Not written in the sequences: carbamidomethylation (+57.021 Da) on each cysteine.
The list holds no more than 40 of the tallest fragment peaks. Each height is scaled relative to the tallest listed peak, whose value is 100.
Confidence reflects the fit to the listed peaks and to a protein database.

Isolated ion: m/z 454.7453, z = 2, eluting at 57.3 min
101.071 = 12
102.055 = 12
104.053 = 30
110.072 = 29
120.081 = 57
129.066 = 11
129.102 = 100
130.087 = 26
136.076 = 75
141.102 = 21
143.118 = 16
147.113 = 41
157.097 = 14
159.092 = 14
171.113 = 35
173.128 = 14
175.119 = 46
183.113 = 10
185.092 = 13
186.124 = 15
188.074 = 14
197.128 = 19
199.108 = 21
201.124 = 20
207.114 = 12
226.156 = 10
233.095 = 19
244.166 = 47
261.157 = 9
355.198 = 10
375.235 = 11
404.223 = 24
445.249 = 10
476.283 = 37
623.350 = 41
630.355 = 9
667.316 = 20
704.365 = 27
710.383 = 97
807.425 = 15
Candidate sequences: {"TPSFTVTR": "firm"}
Modifications: none; Chemical formula: C40H65N11O13; Theoretical neutral mass: 907.4763 Da; Bond coverage: 6 of 7; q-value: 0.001; Source protein: D-isomer specific 2-hydroxyacid dehydrogenase NAD-binding domain-containing protein (DPMN_179225, A0A9D4ECE6); Precursor neutral mass: 907.476 Da; Order not shown by the fragments: V6-T7
Peaks accounted for:
120.081	F immonium
171.113	a2+
175.119	y1+
199.108	b2+
375.235	y3+
404.223	y7++
476.283	y4+
623.350	y5+
710.383	y6+

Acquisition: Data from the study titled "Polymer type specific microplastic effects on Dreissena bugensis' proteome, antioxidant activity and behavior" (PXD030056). The origin of the sample is Dreissena rostriformis bugensis. Sample details: material: digestive gland. The enzyme used for digestion was trypsin. Data acquired on Q Exactive HF-X.